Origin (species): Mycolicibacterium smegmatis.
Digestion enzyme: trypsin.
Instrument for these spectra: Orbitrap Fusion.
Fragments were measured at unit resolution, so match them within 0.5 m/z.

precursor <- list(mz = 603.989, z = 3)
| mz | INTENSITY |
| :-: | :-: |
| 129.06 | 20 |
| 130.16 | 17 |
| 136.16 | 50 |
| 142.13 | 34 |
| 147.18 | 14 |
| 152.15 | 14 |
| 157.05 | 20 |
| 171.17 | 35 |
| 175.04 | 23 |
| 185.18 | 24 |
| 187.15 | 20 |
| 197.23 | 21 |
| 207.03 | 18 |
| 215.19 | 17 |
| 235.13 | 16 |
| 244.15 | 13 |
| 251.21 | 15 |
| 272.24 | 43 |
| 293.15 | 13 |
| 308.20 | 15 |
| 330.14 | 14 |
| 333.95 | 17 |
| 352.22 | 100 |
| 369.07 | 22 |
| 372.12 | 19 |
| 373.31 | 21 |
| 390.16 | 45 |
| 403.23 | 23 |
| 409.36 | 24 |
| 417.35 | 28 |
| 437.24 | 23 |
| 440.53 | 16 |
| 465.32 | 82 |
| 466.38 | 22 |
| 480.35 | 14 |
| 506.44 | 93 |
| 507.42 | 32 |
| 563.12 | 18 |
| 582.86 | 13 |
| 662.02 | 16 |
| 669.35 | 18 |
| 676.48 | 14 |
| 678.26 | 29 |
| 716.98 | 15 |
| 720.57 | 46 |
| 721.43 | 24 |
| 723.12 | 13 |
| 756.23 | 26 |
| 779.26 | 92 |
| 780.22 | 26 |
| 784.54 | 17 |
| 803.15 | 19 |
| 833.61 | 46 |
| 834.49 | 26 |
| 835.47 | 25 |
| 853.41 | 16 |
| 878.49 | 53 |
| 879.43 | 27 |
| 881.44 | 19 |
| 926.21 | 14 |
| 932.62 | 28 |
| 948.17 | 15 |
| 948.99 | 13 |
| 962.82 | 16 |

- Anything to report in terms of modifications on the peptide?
  Yes, the peptide carries carbamidomethylation on C12.

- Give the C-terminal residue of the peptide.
  Lysine, K.

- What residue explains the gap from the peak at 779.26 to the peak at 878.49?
  For a gap of 99.23, the match is valine (V), with residue mass 99.07.

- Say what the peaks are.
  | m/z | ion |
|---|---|
| 147.18 | y1 |
| 390.16 | y3 |
| 678.26 | y5 |
| 779.26 | y6 |
| 878.49 | y7 |
| 215.19 | b2 |
| 352.22 | b3 |
| 465.32 | b4 |
| 720.57 | b7 |
| 833.61 | b8 |
| 417.35 | b8++ |
| 932.62 | b9 |
| 197.23 | b2-H2O |
| 187.15 | a2 |
| 466.38 | b4 M+1 |
| 721.43 | b7 M+1 |
| 780.22 | y6 M+1 |
| 834.49 | b8 M+1 |
| 879.43 | y7 M+1 |

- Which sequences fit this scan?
  LTHIPTGIVVTC[+57.0215]QNEK (prob. 99%)